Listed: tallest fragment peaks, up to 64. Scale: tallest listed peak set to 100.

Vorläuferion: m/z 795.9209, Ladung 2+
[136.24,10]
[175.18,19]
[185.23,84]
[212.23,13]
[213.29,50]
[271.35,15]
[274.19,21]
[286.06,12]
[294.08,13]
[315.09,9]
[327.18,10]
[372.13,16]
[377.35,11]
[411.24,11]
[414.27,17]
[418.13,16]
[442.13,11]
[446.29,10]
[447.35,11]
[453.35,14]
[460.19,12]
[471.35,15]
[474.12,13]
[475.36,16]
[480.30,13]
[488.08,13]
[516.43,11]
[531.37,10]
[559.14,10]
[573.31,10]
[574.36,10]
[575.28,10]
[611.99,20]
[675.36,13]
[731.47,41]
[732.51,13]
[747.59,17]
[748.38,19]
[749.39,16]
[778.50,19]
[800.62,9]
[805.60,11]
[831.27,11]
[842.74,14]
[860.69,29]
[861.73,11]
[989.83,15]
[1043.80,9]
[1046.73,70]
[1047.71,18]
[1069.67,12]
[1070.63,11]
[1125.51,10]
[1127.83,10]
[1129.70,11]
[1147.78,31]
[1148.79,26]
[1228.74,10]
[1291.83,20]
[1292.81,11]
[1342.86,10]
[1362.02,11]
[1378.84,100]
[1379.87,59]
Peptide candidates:
1. IVSGSTGEEGTVSIVR (0.99)
Modified residues: none; Calculated monoisotopic mass: 1589.8261 Da; Mass error: +0.7 ppm; Bonds covered: 7 of 15
Labelled peaks: [(175.18, "y1"), (860.69, "y8"), (989.83, "y9"), (1046.73, "y10"), (1147.78, "y11"), (1291.83, "y13"), (1378.84, "y14"), (213.29, "b2"), (731.47, "b8"), (1129.70, "y11-H2O"), (185.23, "a2"), (732.51, "b8 13C"), (861.73, "y8 13C"), (1047.71, "y10 13C"), (1148.79, "y11 13C"), (1292.81, "y13 13C"), (1379.87, "y14 13C")]

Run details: Proteolytic enzyme: trypsin. Fragmented using HCD. Fragment tolerance: 0.5 m/z.